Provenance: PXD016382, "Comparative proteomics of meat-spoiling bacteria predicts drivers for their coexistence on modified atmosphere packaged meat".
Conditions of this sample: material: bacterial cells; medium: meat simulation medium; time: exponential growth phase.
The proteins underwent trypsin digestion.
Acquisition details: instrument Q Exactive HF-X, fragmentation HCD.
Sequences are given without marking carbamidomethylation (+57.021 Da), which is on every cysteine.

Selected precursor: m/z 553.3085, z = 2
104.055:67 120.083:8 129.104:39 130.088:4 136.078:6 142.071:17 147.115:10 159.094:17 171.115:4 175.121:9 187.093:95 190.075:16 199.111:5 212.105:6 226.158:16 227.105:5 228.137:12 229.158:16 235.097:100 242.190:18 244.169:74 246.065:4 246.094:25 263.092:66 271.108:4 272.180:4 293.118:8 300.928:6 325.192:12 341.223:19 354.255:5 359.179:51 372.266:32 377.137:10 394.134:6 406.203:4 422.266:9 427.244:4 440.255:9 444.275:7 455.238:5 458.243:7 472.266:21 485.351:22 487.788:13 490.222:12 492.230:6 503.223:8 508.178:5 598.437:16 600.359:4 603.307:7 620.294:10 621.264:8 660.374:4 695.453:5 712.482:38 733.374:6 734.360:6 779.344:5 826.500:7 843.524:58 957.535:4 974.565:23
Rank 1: MMMNLLKPK
Posterior probability: 99%
Mods: none | Chemical formula: C48H88N12O11S3 | Matched intensity: 70% | Source protein: Ribonuclease J (rnjB, A0A1D2KR52) | Residues: 378-386
Matched peaks:
147.115 → y1
244.169 → y2
372.266 → y3
485.351 → y4
598.437 → y5
712.482 → y6
843.524 → y7
422.266 → y7 2+
974.565 → y8
487.788 → y8 2+
263.092 → b2
394.134 → b3
508.178 → b4
621.264 → b5
129.104 → y1-H2O
130.088 → y1-NH3
226.158 → y2-H2O
354.255 → y3-H2O
695.453 → y6-NH3
826.500 → y7-NH3
957.535 → y8-NH3
235.097 → a2
228.137 → internal NL
242.190 → internal LK
246.094 → internal MN
341.223 → internal NLL
359.179 → internal MNL
377.137 → internal MMN
472.266 → internal MNLL
490.222 → internal MMNL
104.055 → imm(M)